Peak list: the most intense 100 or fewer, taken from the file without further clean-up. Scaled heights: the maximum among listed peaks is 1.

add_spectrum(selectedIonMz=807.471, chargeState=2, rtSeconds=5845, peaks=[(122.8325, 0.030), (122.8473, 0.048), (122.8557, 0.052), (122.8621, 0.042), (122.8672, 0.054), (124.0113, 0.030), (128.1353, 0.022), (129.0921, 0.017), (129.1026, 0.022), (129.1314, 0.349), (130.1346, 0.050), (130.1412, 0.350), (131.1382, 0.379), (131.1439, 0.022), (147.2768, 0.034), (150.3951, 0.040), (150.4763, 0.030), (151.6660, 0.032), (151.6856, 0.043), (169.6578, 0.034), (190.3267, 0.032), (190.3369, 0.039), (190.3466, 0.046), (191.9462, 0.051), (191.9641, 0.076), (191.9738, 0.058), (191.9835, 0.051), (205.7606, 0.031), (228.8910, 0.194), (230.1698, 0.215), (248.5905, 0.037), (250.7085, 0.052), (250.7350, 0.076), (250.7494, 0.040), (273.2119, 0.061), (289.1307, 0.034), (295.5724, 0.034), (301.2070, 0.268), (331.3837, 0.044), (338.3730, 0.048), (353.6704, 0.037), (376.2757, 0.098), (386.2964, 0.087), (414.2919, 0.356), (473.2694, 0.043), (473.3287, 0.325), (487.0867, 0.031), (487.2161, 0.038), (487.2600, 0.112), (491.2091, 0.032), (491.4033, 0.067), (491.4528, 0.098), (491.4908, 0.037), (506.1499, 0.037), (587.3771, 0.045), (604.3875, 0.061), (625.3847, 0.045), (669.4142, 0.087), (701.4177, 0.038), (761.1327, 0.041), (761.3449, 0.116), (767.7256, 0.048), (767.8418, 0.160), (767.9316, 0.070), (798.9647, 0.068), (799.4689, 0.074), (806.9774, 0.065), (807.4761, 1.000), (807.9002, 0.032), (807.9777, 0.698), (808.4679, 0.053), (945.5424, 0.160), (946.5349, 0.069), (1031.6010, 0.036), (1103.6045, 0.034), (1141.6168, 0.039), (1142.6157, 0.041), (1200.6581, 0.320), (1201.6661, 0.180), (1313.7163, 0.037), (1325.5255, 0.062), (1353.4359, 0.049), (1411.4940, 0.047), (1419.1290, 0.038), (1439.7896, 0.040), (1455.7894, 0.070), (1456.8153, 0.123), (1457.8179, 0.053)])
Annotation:
376.2757 y1
473.3287 y2
587.3771 y3
701.4177 y4
945.5424 y6
473.2694 y6^2
1103.6045 y8
1200.6581 y9
301.2070 b1
414.2919 b2
669.4142 b5
1141.6168 b9
273.2119 a1
386.2964 a2
798.9647 precursor-NH3^2
807.4761 precursor^2
230.1698 tag ion
128.1353 tag reporter
129.1314 tag reporter
130.1346 tag reporter
130.1412 tag reporter
131.1382 tag reporter
131.1439 tag reporter
799.4689 precursor-NH3^2+i
807.9777 precursor^2+i
1142.6157 b9+i
1201.6661 y9+i
Rank 1: [TMT6plex]-ALPGTPFNNPK[TMT6plex] (0.90)
Modified residues: a TMT 6/10/11-plex tag on the N-terminus and a TMT 6/10/11-plex tag on K11 | Bonds covered: 8 of 10 | Stretches of unproven order: G4-T5, P6-F7

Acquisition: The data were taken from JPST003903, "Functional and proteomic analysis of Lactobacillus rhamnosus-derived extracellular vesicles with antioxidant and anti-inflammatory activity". organism=Lacticaseibacillus rhamnosus. The study compares the proteomes of naturally secreted extracellular vesicles (EVs) and artificially generated cell-derived vesicles (CDVs) from a water kefir isolate of Lactobacillus rhamnosus. The vesicle types were also compared in antioxidant and anti-inflammatory cell assays. Six samples were TMT 6-plex labelled and pooled into one LC-MS/MS run. The sample: strain: BS-Pro-8 (KCTC 15876BP); material: bacterial vesicles (extracellular vesicles and cell-derived vesicles, pooled); method: TMT 6-plex, nano-LC C18, Orbitrap Exploris 480; tmt channels: extracellular vesicles and cell-derived vesicles. Digestion enzyme: trypsin. How were the ions fragmented? By HCD.